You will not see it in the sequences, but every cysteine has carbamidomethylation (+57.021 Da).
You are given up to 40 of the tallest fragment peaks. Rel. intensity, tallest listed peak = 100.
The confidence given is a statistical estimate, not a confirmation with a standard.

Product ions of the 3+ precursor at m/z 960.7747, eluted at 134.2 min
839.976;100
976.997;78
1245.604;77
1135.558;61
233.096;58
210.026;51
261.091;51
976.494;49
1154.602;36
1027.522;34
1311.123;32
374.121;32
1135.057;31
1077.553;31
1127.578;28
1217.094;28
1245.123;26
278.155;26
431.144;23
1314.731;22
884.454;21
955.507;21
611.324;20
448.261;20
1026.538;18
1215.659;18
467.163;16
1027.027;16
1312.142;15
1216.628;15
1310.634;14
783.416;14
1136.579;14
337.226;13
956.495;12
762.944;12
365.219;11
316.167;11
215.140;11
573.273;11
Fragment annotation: 278.155 is y2, 448.261 is y4, 611.324 is y5, 783.416 is y7, 884.454 is y8, 955.507 is y9, 1026.538 is y10, 1127.578 is y11, 976.494 is y18++, 1027.027 is y19++, 1077.553 is y20++, 1135.057 is y21++, 1245.123 is y23++, 1310.634 is y24++, 261.091 is b2, 374.121 is b3-H2O, 431.144 is b4-H2O, 233.096 is a2, 467.163 is internal-MGYD, 976.997 is y18++ isotope, 1027.522 is y19++ isotope, 1135.558 is y21++ isotope
Proposed peptides:
#1 EMMGYDTTPVERDEVTAATTAYGIMK (prob. 0.99)
PTMs: none; Calculated monoisotopic mass: 2879.3027 Da; Error: -0.2 ppm; Matched intensity: 58%; Bonds covered: 14 of 25; Measured neutral mass: 2879.302 Da; Residues the ladder does not order: E1-M2, G4-Y5, P9-V15, T20-A21, G23-I24, M25-K26

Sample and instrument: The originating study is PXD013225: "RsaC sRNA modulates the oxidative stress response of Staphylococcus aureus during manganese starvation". Species: Staphylococcus aureus. Proteolysis: trypsin.